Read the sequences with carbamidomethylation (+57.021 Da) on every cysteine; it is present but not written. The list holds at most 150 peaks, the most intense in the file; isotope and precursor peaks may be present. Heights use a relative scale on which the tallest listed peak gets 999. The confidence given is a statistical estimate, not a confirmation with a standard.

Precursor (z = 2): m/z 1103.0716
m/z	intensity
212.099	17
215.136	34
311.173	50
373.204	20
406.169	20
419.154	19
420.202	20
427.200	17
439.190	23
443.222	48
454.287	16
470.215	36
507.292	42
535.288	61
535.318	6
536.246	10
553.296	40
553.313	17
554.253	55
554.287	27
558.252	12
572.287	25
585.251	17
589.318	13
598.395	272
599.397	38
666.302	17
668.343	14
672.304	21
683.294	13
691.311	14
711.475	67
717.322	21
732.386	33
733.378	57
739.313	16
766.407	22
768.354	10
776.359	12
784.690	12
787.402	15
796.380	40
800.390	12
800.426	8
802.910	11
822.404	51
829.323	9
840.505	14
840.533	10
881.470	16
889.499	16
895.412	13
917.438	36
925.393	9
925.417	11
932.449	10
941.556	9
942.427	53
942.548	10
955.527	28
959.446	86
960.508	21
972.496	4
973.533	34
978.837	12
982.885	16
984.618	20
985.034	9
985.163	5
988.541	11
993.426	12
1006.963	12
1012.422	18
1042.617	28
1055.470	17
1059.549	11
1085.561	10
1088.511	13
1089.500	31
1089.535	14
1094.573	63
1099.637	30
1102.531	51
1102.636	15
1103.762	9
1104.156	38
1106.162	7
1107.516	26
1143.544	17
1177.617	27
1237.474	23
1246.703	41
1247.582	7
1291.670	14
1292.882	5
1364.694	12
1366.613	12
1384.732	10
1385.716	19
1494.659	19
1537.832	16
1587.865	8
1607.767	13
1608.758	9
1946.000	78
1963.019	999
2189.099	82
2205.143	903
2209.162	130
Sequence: EIPNVDQYFGTTELPQLLK
ID confidence: 99%
Calculated mass: 2204.1365 Da; Precursor mass error: -3.6 ppm; Matched intensity: 65%; Bonds covered: 11 of 18; Source protein: Ribosomal protein uS12 methylthiotransferase RimO (rimO, A5FA30); Organism: Flavobacterium johnsoniae; Measured neutral mass: 2204.129 Da; Order taken from the database: E1-I2, P3-V5, P15-K19
Matched peaks: y17 at 1963.02, parent at 2205.14, y5 at 598.40, b8 at 959.45, y17-NH3 at 1946.00, y6 at 711.48, parent-NH3++ at 1094.57, b5-H2O at 535.29, int PNVDQ at 554.25, b8-NH3 at 942.43, int PNV at 311.17, y11 at 1246.70, b5 at 553.30, b7 at 796.38, y5 iso1 at 599.40, a2 at 215.14, b9-NH3 at 1089.50, y10 at 1099.64, y9 at 1042.62, int PNVDQY at 717.32, b13 at 1494.66, y13 at 1537.83, y7 at 840.51, b14 at 1607.77, b9-H2O at 1088.51, y8 at 941.56, b14 iso1 at 1608.76

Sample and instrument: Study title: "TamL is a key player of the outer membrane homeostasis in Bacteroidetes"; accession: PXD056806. The material is from Flavobacterium johnsoniae. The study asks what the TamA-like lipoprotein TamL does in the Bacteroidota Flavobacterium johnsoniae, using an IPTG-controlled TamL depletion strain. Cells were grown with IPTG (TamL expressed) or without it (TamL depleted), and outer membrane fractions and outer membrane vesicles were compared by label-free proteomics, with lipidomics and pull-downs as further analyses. Sample conditions: medium: CYE medium. Proteolysis was carried out with trypsin. Data were collected on timsTOF Pro.